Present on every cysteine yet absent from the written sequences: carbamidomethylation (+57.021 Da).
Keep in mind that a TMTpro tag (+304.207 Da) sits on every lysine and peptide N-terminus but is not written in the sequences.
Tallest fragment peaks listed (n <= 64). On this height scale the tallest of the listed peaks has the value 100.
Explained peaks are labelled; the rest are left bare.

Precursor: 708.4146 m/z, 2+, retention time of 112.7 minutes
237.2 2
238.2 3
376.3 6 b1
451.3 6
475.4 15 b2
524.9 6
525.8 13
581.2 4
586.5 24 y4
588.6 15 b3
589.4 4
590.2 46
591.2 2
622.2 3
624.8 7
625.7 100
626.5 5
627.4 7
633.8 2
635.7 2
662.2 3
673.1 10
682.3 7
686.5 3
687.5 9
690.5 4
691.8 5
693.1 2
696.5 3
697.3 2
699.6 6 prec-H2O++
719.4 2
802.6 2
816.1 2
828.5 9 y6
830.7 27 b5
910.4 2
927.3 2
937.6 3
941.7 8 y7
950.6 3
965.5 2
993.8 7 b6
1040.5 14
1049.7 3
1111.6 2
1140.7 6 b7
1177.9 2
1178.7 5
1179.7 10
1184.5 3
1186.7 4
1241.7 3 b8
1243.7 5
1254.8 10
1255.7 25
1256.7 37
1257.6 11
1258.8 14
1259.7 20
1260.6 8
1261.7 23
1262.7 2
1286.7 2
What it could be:
* AVILEYFTR (prob. 99%)
Modifications: only the fixed ones
Elemental formula: C61[13C]7H107N13[15N]2O17
Monoisotopic mass: 1414.8145 Da
Matched intensity: 21%
Bond coverage: 7 of 8
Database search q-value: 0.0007
Source protein: Ribonuclease P protein subunit p29 (Pop4, Q9CR08)
Protein positions: 55-63
Residues the ladder does not order: L4-E5

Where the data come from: The sample was taken from Mus musculus. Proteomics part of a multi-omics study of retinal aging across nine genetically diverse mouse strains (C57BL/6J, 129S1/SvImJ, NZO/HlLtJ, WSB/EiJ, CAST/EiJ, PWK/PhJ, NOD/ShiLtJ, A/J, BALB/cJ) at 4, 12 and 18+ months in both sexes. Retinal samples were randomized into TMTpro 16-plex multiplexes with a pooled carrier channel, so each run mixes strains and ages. Sample details: material: retina; mixed conditions: nine mouse strains at 4, 12 and 18 months, both sexes, plus pooled carrier channel. Digestion: trypsin. Acquisition: CID on Orbitrap Eclipse. Expect fragment mass errors of up to 0.5 m/z.